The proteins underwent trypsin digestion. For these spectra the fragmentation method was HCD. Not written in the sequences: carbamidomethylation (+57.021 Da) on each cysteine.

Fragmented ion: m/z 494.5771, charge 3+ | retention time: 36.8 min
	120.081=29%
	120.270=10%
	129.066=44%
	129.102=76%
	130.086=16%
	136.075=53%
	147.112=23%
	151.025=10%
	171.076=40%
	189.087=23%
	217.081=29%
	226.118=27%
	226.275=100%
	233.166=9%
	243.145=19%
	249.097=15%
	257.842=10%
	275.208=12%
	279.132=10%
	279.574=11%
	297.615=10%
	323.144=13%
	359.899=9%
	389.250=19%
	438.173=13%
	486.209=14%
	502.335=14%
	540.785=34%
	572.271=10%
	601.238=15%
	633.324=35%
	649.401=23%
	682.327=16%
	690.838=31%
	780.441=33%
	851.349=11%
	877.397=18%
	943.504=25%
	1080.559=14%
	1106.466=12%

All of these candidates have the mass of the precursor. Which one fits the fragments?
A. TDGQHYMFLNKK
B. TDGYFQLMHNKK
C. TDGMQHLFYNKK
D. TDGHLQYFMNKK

Candidate A: TDGQHYMFLNKK. Matches (b and y ions) = 12 for A, 6 for B, 6 for C and 6 for D.

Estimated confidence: 99%
What each peak is: {"y1-H2O": 129.102, "imm(Y)": 136.075, "y10 2+": 633.324, "y8 2+": 540.785, "y6": 780.441, "y11 2+": 690.838, "b2": 217.081, "imm(F)": 120.081, "y7": 943.504, "y5": 649.401, "a2": 189.087, "y1": 147.112, "internal NK": 243.145, "y3": 389.250, "y11-NH3 2+": 682.327, "y1-NH3": 130.086, "internal GQHY": 486.209, "y4": 502.335, "y8": 1080.559, "internal GQH": 323.144, "internal DGQH": 438.173, "y2": 275.208}